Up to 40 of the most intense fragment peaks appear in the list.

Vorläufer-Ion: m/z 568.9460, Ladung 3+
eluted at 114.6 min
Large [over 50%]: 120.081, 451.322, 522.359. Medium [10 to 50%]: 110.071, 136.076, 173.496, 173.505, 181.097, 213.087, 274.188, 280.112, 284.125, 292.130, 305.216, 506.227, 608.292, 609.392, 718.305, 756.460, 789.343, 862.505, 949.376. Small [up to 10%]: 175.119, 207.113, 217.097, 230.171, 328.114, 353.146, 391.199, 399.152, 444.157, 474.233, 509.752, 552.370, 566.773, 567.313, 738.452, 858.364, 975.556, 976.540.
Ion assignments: Imm-F 120.081 | Imm-Y 136.076 | internal DP 213.087 | internal PDA 284.125 | b2 292.130 | intact tag 305.216 | internal DPD 328.114 | b3 391.199 | internal DPDA 399.152 | internal PDAC[+57.0215] 444.157 | y1 451.322 | b4 506.227 | y2 522.359 | y3 609.392 | b6 718.305 | y4-18 738.452 | y4 756.460 | b7 789.343 | b8 949.376
Proposed sequence: YQVDPDAC[+57.0215]FSAK[+304.2071] (very strong)
Elemental formula: C69[13C]7H114N16[15N]2O24S
Precursor error: +0.7 ppm
Matched intensity: 72%
Backbone bonds with an ion: 9 of 11
Protein's organism: Mus musculus
Measured neutral mass: 1703.816 Da

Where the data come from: In terms of species, the sample is from Mus musculus. Digestion: trypsin. Fragmentation: HCD; instrument: Orbitrap Fusion.